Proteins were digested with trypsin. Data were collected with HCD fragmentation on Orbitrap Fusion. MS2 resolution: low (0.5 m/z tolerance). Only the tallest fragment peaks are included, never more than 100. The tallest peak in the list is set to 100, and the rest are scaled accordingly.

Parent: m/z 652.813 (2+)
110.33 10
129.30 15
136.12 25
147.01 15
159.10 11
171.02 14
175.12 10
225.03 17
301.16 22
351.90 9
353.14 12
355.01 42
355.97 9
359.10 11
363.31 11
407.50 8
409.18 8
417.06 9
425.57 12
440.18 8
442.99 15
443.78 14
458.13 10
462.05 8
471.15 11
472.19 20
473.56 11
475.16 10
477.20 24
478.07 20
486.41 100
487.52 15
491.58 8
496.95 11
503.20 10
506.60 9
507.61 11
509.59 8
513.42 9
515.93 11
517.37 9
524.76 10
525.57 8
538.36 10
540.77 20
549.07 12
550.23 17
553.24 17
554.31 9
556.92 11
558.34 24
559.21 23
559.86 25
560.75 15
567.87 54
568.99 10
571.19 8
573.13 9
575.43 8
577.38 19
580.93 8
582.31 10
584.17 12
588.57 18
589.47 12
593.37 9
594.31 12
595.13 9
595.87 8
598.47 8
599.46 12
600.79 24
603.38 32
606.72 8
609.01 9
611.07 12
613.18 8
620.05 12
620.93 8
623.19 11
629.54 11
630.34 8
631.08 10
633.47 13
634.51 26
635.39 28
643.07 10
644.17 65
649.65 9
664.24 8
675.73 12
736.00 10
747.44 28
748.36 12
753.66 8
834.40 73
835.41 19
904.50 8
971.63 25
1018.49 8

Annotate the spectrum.
y1 +R at 175.12, y5 at 633.47, y6 +N at 747.44, y7 +S at 834.40, y8 +H at 971.63, y8²⁺ at 486.41, y9²⁺ +Y at 567.87, y10²⁺ +A at 603.38, b2 +VA at 171.02, b4 +YH at 471.15, b5 +S at 558.34, b9²⁺ at 509.59, precursor-H2O²⁺ at 644.17, imm(H) at 110.33, imm(Y) at 136.12, y6+i at 748.36, y7+i at 835.41

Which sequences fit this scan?
VAYHSNC[+57.0215]NALR (secure, 99%)

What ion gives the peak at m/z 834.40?
That peak, m/z 834.40, is y7: the last 7 residues (SNCNALR), charge 1+.

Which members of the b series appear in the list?
b2, b4, b5 and b9.

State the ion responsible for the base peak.
m/z 486.41: y8²⁺, the last 8 residues (HSNCNALR), charge 2+.

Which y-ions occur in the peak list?
y1, y5, y6, y7, y8, y9 and y10.